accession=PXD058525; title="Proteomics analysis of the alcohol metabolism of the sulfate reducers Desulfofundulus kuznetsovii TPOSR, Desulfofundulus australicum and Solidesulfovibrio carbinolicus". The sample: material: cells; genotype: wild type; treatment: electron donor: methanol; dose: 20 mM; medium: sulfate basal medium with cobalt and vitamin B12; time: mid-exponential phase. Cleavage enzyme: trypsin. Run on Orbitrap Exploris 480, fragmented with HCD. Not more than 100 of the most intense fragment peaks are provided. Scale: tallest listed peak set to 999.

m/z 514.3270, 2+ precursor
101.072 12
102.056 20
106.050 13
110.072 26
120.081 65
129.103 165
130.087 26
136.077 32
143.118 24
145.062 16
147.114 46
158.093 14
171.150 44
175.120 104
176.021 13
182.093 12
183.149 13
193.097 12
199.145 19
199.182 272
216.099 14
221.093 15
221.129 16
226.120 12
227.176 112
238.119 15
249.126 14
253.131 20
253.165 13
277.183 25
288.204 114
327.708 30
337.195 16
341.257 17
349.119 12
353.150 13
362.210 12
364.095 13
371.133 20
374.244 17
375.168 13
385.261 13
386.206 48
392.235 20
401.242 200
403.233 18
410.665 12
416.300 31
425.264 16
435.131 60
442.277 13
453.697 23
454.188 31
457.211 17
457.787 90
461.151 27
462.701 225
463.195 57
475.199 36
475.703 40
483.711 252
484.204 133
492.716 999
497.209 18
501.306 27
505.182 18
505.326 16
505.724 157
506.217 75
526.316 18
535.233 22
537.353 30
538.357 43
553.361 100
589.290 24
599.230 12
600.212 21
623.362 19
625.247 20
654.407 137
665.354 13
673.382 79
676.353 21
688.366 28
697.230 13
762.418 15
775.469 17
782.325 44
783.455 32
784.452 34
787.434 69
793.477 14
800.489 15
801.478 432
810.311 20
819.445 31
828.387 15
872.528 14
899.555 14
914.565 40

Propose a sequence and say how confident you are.
- LIFTHLRK [99%]

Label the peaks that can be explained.
147.114	y1
416.300	y3
553.361	y4
277.183	y4^2
654.407	y5
327.708	y5^2
801.478	y6
401.242	y6^2
914.565	y7
457.787	y7^2
227.176	b2
374.244	b3
129.103	y1-H2O
130.087	y1-NH3
784.452	y6-NH3
392.235	y6-H2O^2
199.182	a2
505.326	precursor-H2O^2
362.210	int IFT
110.072	H immonium
120.081	F immonium